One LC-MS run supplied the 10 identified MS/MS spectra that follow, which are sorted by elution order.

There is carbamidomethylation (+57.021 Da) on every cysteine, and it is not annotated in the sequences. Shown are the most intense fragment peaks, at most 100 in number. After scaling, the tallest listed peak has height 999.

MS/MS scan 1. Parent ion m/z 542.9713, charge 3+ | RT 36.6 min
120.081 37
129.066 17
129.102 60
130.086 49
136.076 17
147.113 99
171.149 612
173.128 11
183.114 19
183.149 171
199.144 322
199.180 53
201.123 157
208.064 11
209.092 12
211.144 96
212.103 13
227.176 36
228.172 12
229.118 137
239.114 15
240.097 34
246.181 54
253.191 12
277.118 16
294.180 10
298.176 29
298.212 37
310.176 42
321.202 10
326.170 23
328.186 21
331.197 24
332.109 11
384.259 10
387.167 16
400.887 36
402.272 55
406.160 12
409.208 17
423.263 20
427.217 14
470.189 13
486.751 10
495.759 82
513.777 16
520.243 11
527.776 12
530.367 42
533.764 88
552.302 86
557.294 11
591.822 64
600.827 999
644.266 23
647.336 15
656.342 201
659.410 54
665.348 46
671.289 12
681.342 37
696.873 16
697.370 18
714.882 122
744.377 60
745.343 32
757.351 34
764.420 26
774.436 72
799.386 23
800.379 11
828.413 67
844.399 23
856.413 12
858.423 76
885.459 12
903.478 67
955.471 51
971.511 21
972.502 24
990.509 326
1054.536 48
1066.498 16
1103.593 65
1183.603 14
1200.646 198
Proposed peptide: VVVEPLSEDEKGVVK
Chance of being right: 0.99
Precursor mass error: +2.7 ppm
Order not shown by the fragments: none
What each peak is:
147.113: y1
246.181: y2
173.128: y3++
402.272: y4
530.367: y5
659.410: y6
774.436: y7
903.478: y8
990.509: y9
495.759: y9++
1103.593: y10
552.302: y10++
1200.646: y11
600.827: y11++
665.348: y12++
714.882: y13++
764.420: y14++
199.144: b2
298.212: b3
129.102: y1-H2O
130.086: y1-NH3
228.172: y2-H2O
384.259: y4-H2O
321.202: y6-H2O++
972.502: y9-H2O
486.751: y9-H2O++
591.822: y11-H2O++
656.342: y12-H2O++
171.149: a2
183.114: int(LS-H2O)
183.149: int(PL-CO)
201.123: int(LS)
211.144: int(PL)
229.118: int(VE)
298.176: int(PLS)
310.176: int(VVE-H2O)
326.170: int(VEP)
328.186: int(VVE)
332.109: int(SED)
427.217: int(EPLS)
671.289: int(PLSEDE)

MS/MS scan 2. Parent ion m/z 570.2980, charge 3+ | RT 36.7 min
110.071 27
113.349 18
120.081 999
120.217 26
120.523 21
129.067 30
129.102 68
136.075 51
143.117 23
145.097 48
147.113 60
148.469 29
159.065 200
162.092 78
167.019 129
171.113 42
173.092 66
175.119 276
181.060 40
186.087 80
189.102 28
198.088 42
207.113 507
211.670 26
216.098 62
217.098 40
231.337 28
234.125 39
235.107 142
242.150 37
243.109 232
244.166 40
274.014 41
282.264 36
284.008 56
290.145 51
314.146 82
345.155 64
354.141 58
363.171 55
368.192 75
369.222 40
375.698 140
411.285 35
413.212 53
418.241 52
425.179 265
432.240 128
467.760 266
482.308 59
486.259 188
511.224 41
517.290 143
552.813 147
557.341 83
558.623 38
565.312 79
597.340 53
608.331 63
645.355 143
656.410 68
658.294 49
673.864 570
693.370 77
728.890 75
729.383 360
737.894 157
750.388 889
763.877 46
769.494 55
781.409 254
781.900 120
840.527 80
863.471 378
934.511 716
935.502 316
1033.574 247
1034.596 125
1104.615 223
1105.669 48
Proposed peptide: FSQGGQAVAIGQFKDR
Chance of being right: 0.99
Precursor mass error: +1.7 ppm
Order not shown by the fragments: G5-Q6
What each peak is:
175.119: y1
290.145: y2
418.241: y3
565.312: y4
693.370: y5
750.388: y6
375.698: y6++
863.471: y7
432.240: y7++
934.511: y8
467.760: y8++
1033.574: y9
517.290: y9++
1104.615: y10
552.813: y10++
645.355: y12++
673.864: y13++
737.894: y14++
781.409: y15++
235.107: b2
363.171: b3
608.331: y11-NH3++
728.890: y14-H2O++
729.383: y14-NH3++
217.098: b2-H2O
345.155: b3-H2O
658.294: b7-H2O
207.113: a2
143.117: int(AV-CO)
171.113: int(AV)
186.087: int(QG)
198.088: int(SQ-H2O)
216.098: int(SQ)
242.150: int(AVA)
243.109: int(QGG)
314.146: int(GGQA)
120.081: imm(F)

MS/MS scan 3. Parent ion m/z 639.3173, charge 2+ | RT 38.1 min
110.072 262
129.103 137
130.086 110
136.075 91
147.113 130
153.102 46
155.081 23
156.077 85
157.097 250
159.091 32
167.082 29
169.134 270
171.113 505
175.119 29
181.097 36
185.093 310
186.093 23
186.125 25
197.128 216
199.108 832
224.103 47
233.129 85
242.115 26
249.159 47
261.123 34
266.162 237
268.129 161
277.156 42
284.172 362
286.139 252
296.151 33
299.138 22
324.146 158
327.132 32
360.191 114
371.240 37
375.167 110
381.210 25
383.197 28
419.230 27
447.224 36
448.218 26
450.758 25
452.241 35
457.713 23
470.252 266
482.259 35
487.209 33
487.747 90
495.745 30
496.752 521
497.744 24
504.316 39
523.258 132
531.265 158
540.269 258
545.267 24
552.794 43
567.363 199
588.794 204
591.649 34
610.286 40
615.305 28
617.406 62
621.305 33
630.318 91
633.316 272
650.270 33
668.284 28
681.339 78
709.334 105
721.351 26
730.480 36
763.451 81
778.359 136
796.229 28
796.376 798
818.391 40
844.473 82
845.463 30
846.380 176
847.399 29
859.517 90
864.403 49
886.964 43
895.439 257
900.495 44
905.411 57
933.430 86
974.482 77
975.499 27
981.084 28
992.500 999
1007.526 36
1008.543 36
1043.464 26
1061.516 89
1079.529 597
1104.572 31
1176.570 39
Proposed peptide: TPSPVYYWHK
Chance of being right: 0.99
Precursor mass error: -3.1 ppm
Order not shown by the fragments: none
What each peak is:
147.113: y1
284.172: y2
470.252: y3
633.316: y4
796.376: y5
895.439: y6
992.500: y7
496.752: y7++
1079.529: y8
540.269: y8++
1176.570: y9
588.794: y9++
199.108: b2
286.139: b3
383.197: b4
482.259: b5
129.103: y1-H2O
130.086: y1-NH3
266.162: y2-H2O
452.241: y3-H2O
615.305: y4-H2O
1061.516: y8-H2O
531.265: y8-H2O++
181.097: b2-H2O
268.129: b3-H2O
171.113: a2
630.318: prec-H2O++
157.097: int(PS-CO)
167.082: int(PS-H2O)
169.134: int(PV-CO)
185.093: int(PS)
197.128: int(PV)
296.151: int(WH-CO)
299.138: int(YY-CO)
324.146: int(WH)
327.132: int(YY)
360.191: int(PVY)
381.210: int(PSPV)
447.224: int(SPVY)
487.209: int(YWH)
523.258: int(PVYY)
650.270: int(YYWH)
709.334: int(PVYYW)
110.072: imm(H)
136.075: imm(Y)
159.091: imm(W)

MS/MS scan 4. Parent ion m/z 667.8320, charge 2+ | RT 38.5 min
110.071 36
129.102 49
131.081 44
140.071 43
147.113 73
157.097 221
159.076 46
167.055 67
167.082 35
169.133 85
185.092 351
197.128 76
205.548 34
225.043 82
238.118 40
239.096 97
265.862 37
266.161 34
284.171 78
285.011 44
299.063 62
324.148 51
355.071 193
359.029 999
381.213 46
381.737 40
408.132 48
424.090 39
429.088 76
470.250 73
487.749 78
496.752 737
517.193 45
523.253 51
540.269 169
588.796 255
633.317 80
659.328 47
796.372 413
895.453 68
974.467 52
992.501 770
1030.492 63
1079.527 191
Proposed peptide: GTPSPVYYWHK
Chance of being right: 0.99
Precursor mass error: +2.9 ppm
Order not shown by the fragments: G1-T2
What each peak is:
147.113: y1
284.171: y2
470.250: y3
633.317: y4
796.372: y5
895.453: y6
992.501: y7
496.752: y7++
1079.527: y8
540.269: y8++
588.796: y9++
159.076: b2
129.102: y1-H2O
266.161: y2-H2O
238.118: b3-H2O
131.081: a2
157.097: int(PS-CO)
167.082: int(PS-H2O)
169.133: int(PV-CO)
185.092: int(PS)
197.128: int(PV)
324.148: int(WH)
381.213: int(PSPV)
523.253: int(PVYY)
110.071: imm(H)

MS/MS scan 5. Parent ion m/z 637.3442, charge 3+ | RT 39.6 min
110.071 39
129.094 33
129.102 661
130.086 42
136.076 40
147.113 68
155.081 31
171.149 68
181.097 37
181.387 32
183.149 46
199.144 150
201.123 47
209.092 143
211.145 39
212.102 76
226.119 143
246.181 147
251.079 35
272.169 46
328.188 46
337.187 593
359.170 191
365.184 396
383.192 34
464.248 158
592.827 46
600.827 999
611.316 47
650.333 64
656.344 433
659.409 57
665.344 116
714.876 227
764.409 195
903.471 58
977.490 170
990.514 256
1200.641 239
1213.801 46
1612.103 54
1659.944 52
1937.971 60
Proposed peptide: EPGVVVEPLSEDEKGVVK
Chance of being right: 0.99
Precursor mass error: +3.3 ppm
Order not shown by the fragments: E1-V4, P8-L9, E11-D12, E13-V16
What each peak is:
147.113: y1
246.181: y2
659.409: y6
903.471: y8
990.514: y9
1200.641: y11
600.827: y11++
665.344: y12++
714.876: y13++
764.409: y14++
383.192: b4
129.102: y1-H2O
130.086: y1-NH3
656.344: y12-H2O++
209.092: b2-H2O
365.184: b4-H2O
464.248: b5-H2O
155.081: int(PG)
171.149: int(VV-CO)
183.149: int(PL-CO)
199.144: int(VV)
201.123: int(LS)
211.145: int(PL)
328.188: int(VVE)

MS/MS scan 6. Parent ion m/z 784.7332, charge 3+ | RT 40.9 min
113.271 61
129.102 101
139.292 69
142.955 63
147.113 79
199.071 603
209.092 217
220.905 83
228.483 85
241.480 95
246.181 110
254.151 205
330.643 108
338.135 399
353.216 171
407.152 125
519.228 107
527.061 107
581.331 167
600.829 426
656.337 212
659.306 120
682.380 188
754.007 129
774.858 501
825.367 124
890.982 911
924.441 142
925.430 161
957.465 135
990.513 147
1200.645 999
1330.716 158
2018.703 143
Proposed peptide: EPESEPGVVVEPLSEDEKGVVK
Chance of being right: 0.90
Precursor mass error: +1.4 ppm
Order not shown by the fragments: E1-E5, P6-V8, V10-E11, P12-L13, S14-V20
What each peak is:
147.113: y1
246.181: y2
990.513: y9
1200.645: y11
600.829: y11++
890.982: y17++
825.367: b8
924.441: b9
129.102: y1-H2O
656.337: y12-H2O++
209.092: b2-H2O
338.135: b3-H2O
254.151: int(PGV)
353.216: int(PGVV)
581.331: int(PGVVVE)

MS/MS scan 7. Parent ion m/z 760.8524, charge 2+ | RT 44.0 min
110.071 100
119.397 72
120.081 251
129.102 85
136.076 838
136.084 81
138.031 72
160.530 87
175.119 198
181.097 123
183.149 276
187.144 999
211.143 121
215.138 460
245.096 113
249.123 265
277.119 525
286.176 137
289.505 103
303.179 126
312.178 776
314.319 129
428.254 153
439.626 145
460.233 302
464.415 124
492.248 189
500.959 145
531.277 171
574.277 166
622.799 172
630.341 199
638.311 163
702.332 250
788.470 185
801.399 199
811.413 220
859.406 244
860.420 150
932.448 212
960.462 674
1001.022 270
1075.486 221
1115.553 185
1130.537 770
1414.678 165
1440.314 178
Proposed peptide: FENPTMVQFDHR
Chance of being right: 0.99
Precursor mass error: +1.6 ppm
Order not shown by the fragments: F1-E2, P4-T5, F9-D10
What each peak is:
175.119: y1
312.178: y2
574.277: y4
702.332: y5
801.399: y6
932.448: y7
1130.537: y9
622.799: y10++
277.119: b2
249.123: a2
110.071: imm(H)
120.081: imm(F)

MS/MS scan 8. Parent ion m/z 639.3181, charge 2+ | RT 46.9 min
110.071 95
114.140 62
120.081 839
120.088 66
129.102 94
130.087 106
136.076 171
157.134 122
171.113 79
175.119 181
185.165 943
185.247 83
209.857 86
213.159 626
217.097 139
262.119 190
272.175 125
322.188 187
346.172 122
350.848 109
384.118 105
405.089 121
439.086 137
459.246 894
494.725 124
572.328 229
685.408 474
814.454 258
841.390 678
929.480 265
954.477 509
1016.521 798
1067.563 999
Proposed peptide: FNSDELIHFR
Chance of being right: 0.99
Precursor mass error: +1.3 ppm
Order not shown by the fragments: F1-N2
What each peak is:
175.119: y1
322.188: y2
459.246: y3
572.328: y4
685.408: y5
814.454: y6
929.480: y7
1016.521: y8
262.119: b2
110.071: imm(H)
120.081: imm(F)

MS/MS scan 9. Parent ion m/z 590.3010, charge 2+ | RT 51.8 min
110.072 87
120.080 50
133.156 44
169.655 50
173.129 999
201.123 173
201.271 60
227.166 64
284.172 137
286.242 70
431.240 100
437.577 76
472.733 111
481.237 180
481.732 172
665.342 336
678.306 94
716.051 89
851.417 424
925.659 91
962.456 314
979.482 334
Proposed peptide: SIQWSFFHK
Chance of being right: 0.99
Precursor mass error: +0.1 ppm
Order not shown by the fragments: S1-I2, S5-F6, H8-K9
What each peak is:
284.172: y2
431.240: y3
665.342: y5
851.417: y6
979.482: y7
201.123: b2
962.456: y7-NH3
481.237: y7-H2O++
481.732: y7-NH3++
173.129: a2
110.072: imm(H)
120.080: imm(F)

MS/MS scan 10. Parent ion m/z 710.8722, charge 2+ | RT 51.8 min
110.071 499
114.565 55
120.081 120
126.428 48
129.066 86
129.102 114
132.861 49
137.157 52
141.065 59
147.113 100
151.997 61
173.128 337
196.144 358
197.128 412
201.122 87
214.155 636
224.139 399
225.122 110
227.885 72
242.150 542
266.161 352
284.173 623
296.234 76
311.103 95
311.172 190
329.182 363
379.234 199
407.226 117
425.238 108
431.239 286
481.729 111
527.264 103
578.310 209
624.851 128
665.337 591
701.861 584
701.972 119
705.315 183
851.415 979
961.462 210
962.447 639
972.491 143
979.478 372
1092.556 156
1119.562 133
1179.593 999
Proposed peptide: QLSIQWSFFHK
Chance of being right: 0.99
Precursor mass error: -0.1 ppm
Order not shown by the fragments: Q1-L2
What each peak is:
147.113: y1
284.173: y2
431.239: y3
578.310: y4
665.337: y5
851.415: y6
979.478: y7
1092.556: y8
1179.593: y9
242.150: b2
329.182: b3
129.102: y1-H2O
266.161: y2-H2O
961.462: y7-H2O
962.447: y7-NH3
481.729: y7-NH3++
224.139: b2-H2O
225.122: b2-NH3
311.172: b3-H2O
425.238: b4-NH3
972.491: b8-H2O
1119.562: b9-H2O
214.155: a2
701.861: prec-H2O++
173.128: int(LS-CO)
201.122: int(LS)
110.071: imm(H)
120.081: imm(F)

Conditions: The sample material stems from Homo sapiens. The fragments were produced by HCD.